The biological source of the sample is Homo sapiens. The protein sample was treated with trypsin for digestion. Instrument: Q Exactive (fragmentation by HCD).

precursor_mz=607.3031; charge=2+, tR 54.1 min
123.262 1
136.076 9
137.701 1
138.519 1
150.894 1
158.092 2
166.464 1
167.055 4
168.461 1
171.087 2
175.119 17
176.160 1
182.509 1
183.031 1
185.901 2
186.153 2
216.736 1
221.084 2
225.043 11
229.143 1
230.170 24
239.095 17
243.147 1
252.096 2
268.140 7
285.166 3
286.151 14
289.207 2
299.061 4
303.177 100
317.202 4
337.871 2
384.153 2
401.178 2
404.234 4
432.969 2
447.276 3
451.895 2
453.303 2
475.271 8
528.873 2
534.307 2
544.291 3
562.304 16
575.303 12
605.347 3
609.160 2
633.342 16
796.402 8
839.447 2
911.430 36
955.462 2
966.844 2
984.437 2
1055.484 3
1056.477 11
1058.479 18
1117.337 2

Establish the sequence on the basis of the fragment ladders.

The precursor at m/z 607.3031, charge 2+, has a neutral mass of 1212.592 Da.

b ions: N-terminus first, starting mass one proton (1.007):
b1 317.202: +316.195 = S with the terminal +229.16
b2 404.234: +87.032 = S
b3 475.271: +71.037 = A
b4 562.304: +87.033 = S
b5 633.342: +71.038 = A
b6 796.402: +163.060 = Y
b7 911.430: +115.028 = D
Whole peptide (MH+, less water) minus the last b ion: 284.16 = tentatively Q + R, order unknown

These singly charged ions give only part of the sequence: [+229.1629]-SSASAYD[284.16].

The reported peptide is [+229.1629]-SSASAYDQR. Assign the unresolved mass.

- QR: calculated 284.160, observed 284.16
The peptide's calculated mass is 1212.594 Da.

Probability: 99%
Matched peaks:
| m/z | ion |
|---|---|
| 136.076 | imm(Y) |
| 158.092 | y1-NH3 |
| 175.119 | y1 |
| 230.170 | cleaved tag |
| 285.166 | y2-H2O |
| 286.151 | y2-NH3 |
| 289.207 | a1 |
| 303.177 | y2 |
| 317.202 | b1 |
| 401.178 | y3-NH3 |
| 404.234 | b2 |
| 447.276 | a3 |
| 475.271 | b3 |
| 534.307 | a4 |
| 544.291 | b4-H2O |
| 562.304 | b4 |
| 605.347 | a5 |
| 633.342 | b5 |
| 796.402 | b6 |
| 911.430 | b7 |